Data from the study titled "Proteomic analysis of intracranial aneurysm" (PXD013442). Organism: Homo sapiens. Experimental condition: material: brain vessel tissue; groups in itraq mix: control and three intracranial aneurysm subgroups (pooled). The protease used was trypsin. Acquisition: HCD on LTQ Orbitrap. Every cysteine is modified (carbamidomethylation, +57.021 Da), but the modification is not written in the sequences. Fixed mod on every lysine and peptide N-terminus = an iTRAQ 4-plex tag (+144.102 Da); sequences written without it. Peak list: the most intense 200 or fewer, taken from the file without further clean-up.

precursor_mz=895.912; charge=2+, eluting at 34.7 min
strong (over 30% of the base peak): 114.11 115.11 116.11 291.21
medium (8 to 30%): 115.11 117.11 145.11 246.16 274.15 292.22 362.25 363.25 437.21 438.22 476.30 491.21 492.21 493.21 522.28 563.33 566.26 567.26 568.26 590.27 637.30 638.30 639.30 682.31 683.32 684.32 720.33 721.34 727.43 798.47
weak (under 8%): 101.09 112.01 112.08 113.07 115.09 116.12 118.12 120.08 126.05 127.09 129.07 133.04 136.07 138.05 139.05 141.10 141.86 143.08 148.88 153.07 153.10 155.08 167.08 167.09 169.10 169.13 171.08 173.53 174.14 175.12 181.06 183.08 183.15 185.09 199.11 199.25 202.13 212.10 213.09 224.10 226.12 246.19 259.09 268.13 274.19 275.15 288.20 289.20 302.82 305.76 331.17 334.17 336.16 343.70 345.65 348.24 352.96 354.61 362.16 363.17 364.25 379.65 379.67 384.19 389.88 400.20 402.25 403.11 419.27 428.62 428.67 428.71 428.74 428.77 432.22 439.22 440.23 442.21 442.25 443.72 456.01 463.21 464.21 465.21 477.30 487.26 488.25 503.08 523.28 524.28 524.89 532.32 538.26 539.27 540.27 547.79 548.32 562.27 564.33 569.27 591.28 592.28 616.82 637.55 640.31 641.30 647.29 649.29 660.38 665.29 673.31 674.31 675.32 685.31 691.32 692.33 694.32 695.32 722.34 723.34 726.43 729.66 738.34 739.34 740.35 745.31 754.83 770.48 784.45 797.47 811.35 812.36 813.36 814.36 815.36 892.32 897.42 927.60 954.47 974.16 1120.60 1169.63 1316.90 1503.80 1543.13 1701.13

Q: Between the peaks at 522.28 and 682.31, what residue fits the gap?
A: The residue mass of cysteine (C) with carbamidomethylation is 160.03, which matches the gap of 160.03.

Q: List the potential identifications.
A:
- EYEATLEECCAK [99%]

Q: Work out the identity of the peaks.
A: 291.21 [y1], 362.25 [y2], 522.28 [y3], 682.31 [y4], 811.35 [y5], 274.15 [b1], 437.21 [b2], 566.26 [b3], 637.30 [b4], 738.34 [b5], 274.19 [y1-NH3], 665.29 [y4-NH3], 720.33 [b5-H2O], 246.16 [a1], 538.26 [a3], 133.04 [immonium C(cam)], 136.07 [immonium Y], 145.11 [whole tag], 114.11 [reporter], 115.11 [reporter], 115.11 [reporter], 116.11 [reporter], 116.12 [reporter], 117.11 [reporter], 118.12 [reporter 13C], 275.15 [b1 13C], 292.22 [y1 13C], 363.25 [y2 13C], 364.25 [y2 13C2], 523.28 [y3 13C], 567.26 [b3 13C], 568.26 [b3 13C2], 569.27 [b3 13C3], 739.34 [b5 13C], 740.35 [b5 13C2]

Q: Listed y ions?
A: y1, y2, y3, y4 and y5.

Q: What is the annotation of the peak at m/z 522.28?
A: Peak at m/z 522.28, assigned y3: the last 3 residues (CAK), charge 1+.

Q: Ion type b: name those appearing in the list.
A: b1, b2, b3, b4 and b5.